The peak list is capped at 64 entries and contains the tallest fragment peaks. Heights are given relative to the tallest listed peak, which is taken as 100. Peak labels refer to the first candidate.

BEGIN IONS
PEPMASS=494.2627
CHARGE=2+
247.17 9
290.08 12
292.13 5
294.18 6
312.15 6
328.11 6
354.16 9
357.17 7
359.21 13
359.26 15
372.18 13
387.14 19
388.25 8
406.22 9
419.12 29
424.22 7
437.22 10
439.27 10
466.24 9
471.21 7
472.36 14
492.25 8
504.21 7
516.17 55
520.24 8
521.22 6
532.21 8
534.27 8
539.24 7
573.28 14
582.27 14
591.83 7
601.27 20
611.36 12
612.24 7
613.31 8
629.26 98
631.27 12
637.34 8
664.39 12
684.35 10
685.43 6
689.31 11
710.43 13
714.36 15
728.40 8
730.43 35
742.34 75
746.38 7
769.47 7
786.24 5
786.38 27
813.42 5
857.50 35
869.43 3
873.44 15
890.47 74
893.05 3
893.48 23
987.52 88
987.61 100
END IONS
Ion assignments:
359.26,y3 +LVK
472.36,y4 +I
730.43,y6 +EE
890.47,y7 +C(cam)
387.14,b3 +PC(cam)E
516.17,b4 +E
629.26,b5 +I
742.34,b6 +L
873.44,y7-NH3
437.22,y7-NH3(2+)
601.27,a5
987.52,prec
419.12,internal C(cam)EE
532.21,internal C(cam)EEI
Rank 1: PC(cam)EEILVK, probability 0.99
Modified residues: carbamidomethylation on C2 | Elemental formula: C43H74N10O14S | Theoretical neutral mass: 986.5107 Da | Share of listed intensity explained: 50% | Cleavages seen: 6 of 7 | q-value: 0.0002 | Source protein: Filamin-A (FLNA, P21333) | Position in protein: 2600-2607 | Measured neutral mass: 986.511 Da

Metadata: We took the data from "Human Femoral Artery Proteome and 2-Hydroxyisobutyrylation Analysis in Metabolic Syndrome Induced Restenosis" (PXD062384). This sample is of Homo sapiens origin. Protease used: trypsin. Spectrometer: timsTOF Pro. Fragment m/z values are singly charged equivalents where a charge could be assigned, and as recorded otherwise.